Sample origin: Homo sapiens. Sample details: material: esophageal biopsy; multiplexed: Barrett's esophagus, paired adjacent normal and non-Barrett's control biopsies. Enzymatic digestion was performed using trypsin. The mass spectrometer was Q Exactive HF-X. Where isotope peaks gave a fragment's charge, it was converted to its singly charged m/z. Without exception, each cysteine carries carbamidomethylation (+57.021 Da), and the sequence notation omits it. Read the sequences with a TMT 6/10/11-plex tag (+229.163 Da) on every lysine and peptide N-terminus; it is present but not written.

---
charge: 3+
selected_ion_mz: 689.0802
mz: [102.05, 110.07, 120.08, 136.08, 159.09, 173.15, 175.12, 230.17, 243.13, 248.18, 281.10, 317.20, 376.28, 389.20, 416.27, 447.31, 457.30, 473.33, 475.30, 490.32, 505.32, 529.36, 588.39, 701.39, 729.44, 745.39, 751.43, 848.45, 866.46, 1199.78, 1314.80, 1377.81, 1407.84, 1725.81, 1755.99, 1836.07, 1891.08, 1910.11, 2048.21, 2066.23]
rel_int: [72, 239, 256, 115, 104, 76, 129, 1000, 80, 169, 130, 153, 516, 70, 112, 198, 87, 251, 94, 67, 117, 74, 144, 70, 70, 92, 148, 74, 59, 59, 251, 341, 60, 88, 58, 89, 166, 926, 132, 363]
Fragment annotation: 376.28: y1 | 490.32: y2 | 751.43: y4 | 866.46: y5 | 1407.84: y8 | 317.20: b1 | 416.27: b2 | 529.36: b3 | 729.44: b5 | 1199.78: b7 | 1314.80: b8 | 848.45: y5-H2O | 102.05: immonium E | 120.08: immonium F | 230.17: tag ion
Likeliest peptide: SVIEALKDNFNK, 99%
Calculated monoisotopic mass: 2064.2188 Da; Backbone bonds with an ion: 9 of 11; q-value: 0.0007; Taxon: Homo sapiens; Observed mass: 2064.219 Da; Residues whose order the peaks leave open: L6-K7, N9-F10